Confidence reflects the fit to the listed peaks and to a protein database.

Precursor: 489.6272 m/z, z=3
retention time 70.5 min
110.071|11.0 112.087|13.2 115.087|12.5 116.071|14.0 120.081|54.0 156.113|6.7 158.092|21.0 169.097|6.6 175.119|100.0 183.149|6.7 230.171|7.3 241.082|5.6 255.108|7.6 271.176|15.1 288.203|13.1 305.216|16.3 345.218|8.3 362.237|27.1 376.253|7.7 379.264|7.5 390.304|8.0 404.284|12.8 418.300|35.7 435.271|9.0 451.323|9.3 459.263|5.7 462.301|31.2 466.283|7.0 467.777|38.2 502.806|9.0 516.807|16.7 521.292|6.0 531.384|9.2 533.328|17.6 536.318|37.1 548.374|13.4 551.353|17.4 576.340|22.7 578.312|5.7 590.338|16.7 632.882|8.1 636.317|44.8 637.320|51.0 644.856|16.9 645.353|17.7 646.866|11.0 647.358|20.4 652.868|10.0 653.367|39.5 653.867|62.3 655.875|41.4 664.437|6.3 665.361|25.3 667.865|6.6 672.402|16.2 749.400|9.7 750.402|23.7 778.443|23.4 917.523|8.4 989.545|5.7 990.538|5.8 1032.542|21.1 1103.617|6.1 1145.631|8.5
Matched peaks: 175.12 [y1 +R]; 288.20 [y2 +L]; 435.27 [y3 +F]; 536.32 [y4 +T]; 665.36 [y5 +E]; 778.44 [y6 +L]; 467.78 [y7++ +R]; 418.30 [b1 +[TMTpro]-L]; 533.33 [b2 +D]; 345.22 [b3++ +R]; 466.28 [b5++ +LE]; 516.81 [b6++ +T]; 590.34 [b7++ +F]; 158.09 [y1-NH3]; 271.18 [y2-NH3]; 647.36 [y5-H2O]; 917.52 [y7-NH3]; 459.26 [y7-NH3++]; 1032.54 [y8-NH3]; 672.40 [b3-NH3]; 390.30 [a1]; 112.09 [imm R-NH3]; 120.08 [imm F]; 305.22 [cleaved tag]
First choice: [TMTpro]-LDRLETFLR - high
Elemental formula: C60[13C]7H112N16[15N]2O18
Precursor mass error: +1.4 ppm
Bond coverage: 8 of 8
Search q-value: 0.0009
Organism: Homo sapiens
Precursor neutral mass: 1465.860 Da
Stretches of unproven order: none

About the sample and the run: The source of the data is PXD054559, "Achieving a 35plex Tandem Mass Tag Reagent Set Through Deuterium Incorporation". This sample is of Homo sapiens origin. The sample: material: cells. Protein cleavage by trypsin. The fragmentation method was HCD.